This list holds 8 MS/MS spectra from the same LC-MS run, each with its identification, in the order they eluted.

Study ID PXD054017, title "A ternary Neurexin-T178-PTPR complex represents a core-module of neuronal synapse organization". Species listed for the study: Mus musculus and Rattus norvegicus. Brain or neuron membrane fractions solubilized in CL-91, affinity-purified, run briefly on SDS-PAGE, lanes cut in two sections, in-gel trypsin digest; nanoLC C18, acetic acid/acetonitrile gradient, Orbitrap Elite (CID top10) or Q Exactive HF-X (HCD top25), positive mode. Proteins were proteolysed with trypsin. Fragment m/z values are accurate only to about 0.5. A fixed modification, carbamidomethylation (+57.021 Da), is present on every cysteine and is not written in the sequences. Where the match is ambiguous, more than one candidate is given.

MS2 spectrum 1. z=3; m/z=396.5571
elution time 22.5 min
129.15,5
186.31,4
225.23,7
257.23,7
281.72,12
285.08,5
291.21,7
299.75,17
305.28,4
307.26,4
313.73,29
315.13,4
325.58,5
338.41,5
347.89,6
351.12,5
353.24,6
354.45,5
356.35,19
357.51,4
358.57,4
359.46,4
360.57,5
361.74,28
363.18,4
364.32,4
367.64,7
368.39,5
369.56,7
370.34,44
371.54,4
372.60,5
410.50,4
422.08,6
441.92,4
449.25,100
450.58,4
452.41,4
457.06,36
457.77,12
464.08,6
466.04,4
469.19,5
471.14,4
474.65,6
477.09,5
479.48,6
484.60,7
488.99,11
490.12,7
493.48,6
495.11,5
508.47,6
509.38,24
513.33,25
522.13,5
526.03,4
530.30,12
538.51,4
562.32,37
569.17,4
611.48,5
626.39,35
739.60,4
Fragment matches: y2 +CK at 307.26, y4 +AA at 449.25, y5 +L at 562.32, y5^2 at 281.72, y9^2 at 530.30, b2 +KQ at 257.23, b4 +QQ at 513.33, b5 +L at 626.39, b5^2 at 313.73, b6^2 +L at 370.34
Best hit: KQQQLLAACK
Confidence: very strong
Competing matches: none close

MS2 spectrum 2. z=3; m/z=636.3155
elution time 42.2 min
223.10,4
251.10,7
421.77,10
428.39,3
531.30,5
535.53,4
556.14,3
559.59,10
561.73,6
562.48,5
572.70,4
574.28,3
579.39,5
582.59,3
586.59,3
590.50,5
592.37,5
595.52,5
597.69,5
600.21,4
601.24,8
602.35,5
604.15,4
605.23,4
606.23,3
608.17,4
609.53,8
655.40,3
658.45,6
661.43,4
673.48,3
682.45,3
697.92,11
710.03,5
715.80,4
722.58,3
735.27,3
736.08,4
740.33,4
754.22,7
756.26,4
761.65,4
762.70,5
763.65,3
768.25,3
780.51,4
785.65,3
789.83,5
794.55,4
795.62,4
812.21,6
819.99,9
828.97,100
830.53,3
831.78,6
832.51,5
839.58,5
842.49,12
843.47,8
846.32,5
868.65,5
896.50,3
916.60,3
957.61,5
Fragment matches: y6 at 661.43, y10^2 at 559.59, y15^2 at 828.97, b2 +HI at 251.10, b5 +PED at 592.37, y15-H2O^2 at 819.99
Best hit: HIPEDTPDGFHLQSVSK
Confidence: strong
Competing matches: none close

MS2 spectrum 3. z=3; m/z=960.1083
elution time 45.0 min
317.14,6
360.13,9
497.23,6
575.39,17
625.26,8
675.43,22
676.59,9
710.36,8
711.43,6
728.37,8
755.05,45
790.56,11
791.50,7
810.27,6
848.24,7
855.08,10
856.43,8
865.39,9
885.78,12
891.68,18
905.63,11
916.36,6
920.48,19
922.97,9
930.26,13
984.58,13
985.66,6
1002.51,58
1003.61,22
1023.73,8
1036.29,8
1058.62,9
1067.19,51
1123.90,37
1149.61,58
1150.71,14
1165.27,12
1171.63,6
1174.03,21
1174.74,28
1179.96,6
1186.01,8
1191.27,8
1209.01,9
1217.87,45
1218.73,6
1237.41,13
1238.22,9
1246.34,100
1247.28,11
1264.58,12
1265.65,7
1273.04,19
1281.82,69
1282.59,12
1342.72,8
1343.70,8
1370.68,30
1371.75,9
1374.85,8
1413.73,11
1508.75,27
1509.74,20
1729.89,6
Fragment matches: y6 at 675.43, y7 +D at 790.56, y9 +PD at 1002.51, y10 +F at 1149.61, y10^2 at 575.39, y11 +D at 1264.58, y13 +PF at 1508.75, y13^2 at 755.05, y16^2 +HAQ at 922.97, y18^2 +NS at 1023.73, y19^2 +S at 1067.19, y20^2 +I at 1123.90, y21^2 +T at 1174.03, y22^2 +S at 1217.87, y23^2 +G at 1246.34, y24^2 +A at 1281.82, b3 +MGQ at 317.14, b12 at 1171.63, b14 +AQ at 1370.68, b17 +PFD at 1729.89, b17^2 at 865.39, y9-H2O at 984.58, y21-H2O^2 at 1165.27, b8-H2O at 728.37, b17-H2O^2 at 856.43, b20-H2O^2 at 1036.29, y8 or b26-H2O^3 at 905.63, y6 13C at 676.59, y7 13C at 791.50, y9-H2O 13C at 985.66, y9 13C at 1003.61, y10 13C at 1150.71, y11 13C at 1265.65, b14 13C at 1371.75, y13 13C at 1509.74
Best hit: MGQAGSTISNSHAQPFDFPDDSQNAKK
Confidence: very strong
Competing matches: none close

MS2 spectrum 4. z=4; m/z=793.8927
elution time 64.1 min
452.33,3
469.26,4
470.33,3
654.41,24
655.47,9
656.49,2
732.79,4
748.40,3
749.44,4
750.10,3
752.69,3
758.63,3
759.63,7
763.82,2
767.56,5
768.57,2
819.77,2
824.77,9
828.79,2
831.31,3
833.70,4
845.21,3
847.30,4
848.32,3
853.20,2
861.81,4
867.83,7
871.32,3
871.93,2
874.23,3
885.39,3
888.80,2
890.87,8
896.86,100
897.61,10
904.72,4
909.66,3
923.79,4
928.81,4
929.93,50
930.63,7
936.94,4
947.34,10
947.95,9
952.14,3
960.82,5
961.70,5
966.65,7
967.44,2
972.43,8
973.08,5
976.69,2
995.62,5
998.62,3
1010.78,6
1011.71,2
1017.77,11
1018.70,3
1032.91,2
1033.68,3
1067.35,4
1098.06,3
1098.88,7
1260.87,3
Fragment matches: y6 at 654.41, y7 +I at 767.56, y9 +VE at 995.62, y16^2 at 947.34, y21^3 at 824.77, y24^3 +VSE at 929.93, y25^3 +Q at 972.43, y4-H2O at 452.33, y23^3 or y8 at 896.86, b17-H2O^2 or b17-NH3^2 at 947.95, y6 13C at 655.47, y7 13C at 768.57
Best hit: SGNQVSEYISNTFLDKQHEVEIPSPTPR
Confidence: strong
Competing matches: none close

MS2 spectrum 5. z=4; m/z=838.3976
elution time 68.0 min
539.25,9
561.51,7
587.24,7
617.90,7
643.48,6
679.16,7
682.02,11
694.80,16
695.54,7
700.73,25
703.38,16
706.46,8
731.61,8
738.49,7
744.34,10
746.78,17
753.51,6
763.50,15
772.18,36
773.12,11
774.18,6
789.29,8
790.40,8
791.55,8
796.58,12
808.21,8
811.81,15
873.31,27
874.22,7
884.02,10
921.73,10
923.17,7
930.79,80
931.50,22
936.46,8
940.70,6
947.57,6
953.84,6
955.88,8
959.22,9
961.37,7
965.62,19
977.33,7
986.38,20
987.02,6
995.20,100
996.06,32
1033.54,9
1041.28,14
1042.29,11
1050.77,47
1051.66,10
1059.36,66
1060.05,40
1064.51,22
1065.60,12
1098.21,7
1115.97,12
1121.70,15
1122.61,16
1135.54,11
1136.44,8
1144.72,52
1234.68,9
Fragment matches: y5 at 539.25, y7 +TI at 753.51, y10^2 +CWW at 643.48, y13^2 +GEA at 772.18, y15^2 +TT at 873.31, y16^2 +D at 930.79, y17^2 +E at 995.20, y18^2 +Q at 1059.36, y19^2 +L at 1115.97, y19^3 at 744.34, b7 at 703.38, b9 +FD at 965.62, b10 +V at 1064.51, b11 +G at 1121.70, b11^2 at 561.51, b12 +L at 1234.68, b12^2 at 617.90, b13^2 +Q at 682.02, b14^2 +E at 746.78, b20^2 at 1033.54, b9-H2O at 947.57, b10 13C at 1065.60
Best hit: SSTDKLAFDVGLQEDTTGEACWWTIHPASK
Confidence: strong
Competing matches: none close

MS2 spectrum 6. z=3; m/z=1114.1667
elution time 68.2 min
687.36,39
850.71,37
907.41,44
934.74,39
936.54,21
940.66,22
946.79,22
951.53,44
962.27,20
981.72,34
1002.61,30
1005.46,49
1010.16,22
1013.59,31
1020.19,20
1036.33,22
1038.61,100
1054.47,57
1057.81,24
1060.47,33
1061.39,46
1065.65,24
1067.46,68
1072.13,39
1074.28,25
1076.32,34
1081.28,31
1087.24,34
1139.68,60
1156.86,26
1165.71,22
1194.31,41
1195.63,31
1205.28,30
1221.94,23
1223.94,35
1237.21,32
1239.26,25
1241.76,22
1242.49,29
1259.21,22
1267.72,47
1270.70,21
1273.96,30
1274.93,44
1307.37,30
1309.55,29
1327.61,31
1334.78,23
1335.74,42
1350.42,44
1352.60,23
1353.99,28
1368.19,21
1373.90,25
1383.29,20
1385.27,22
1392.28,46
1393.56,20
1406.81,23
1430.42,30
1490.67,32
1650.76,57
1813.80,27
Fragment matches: y5 at 687.36, y6 +Y at 850.71, y7 +T at 951.53, y8 +S at 1038.61, y9 +T at 1139.68, y10 +Q at 1267.72, y19^2 at 1242.49, y21^2 +AD at 1335.74, y22^2 +L at 1392.28, b14 at 1650.76, b15 +Y at 1813.80, b15^2 at 907.41, b20^2 at 1195.63, b22^2 +TY at 1327.61, b24^2 +YY at 1490.67, y22-H2O^2 at 1383.29
Best hit: LTEDVLADDRDDYEYLM(+15.99)QTSTYYYSVR
Confidence: strong
Competing matches: none close

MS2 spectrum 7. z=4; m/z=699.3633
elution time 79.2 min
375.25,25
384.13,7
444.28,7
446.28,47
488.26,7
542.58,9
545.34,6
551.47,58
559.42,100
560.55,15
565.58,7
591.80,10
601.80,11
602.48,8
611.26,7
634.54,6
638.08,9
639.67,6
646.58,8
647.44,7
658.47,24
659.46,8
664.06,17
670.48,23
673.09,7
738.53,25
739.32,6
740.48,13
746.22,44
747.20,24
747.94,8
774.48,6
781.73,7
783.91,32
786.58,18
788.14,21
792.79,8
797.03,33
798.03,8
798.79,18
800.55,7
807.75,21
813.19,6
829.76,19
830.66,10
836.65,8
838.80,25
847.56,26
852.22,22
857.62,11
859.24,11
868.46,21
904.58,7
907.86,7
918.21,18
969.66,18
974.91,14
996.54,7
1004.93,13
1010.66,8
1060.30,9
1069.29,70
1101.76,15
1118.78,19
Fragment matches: y3 +SLR at 375.25, y4 +A at 446.28, y5 +L at 559.42, y6 +V at 658.47, y7 +Q at 786.58, y8 +A at 857.62, y10 +PF at 1101.76, y10^2 at 551.47, y22^3 at 798.79, b12^2 at 634.54, b15^2 +LIV at 797.03, b16^2 +T at 847.56, b18^2 +PF at 969.66, b19^2 +A at 1004.93, b20^2 +Q at 1069.29, b21^2 +V at 1118.78, y15-H2O^2 at 813.19, b4-H2O at 384.13, b14-H2O^2 at 738.53, b15-H2O^2 at 788.14, y5 13C at 560.55, y6 13C at 659.46
Best hit: NSSLPSEQHGDDLIVTPFAQVLASLR
Confidence: very strong
Competing matches: none close

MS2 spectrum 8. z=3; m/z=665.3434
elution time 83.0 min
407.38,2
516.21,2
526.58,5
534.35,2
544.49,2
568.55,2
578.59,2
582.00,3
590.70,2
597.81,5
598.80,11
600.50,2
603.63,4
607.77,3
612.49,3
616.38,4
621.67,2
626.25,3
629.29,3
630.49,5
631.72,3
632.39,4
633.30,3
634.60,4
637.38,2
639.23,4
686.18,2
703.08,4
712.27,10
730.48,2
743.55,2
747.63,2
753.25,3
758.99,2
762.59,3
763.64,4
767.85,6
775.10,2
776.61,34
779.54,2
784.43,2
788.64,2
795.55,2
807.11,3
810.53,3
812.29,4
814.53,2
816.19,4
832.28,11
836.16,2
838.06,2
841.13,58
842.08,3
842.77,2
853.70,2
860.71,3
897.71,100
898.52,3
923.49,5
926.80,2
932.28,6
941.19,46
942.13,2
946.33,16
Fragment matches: y7 at 923.49, y11^2 at 712.27, y12^2 +E at 776.61, y13^2 +E at 841.13, y14^2 +I at 897.71, y14^3 at 598.80, y15^2 +S at 941.19, b7 at 814.53, y13-H2O^2 or y13-NH3^2 at 832.28
Best hit: LSIEEELEKCIQDFLK
Confidence: very strong
Competing matches: none close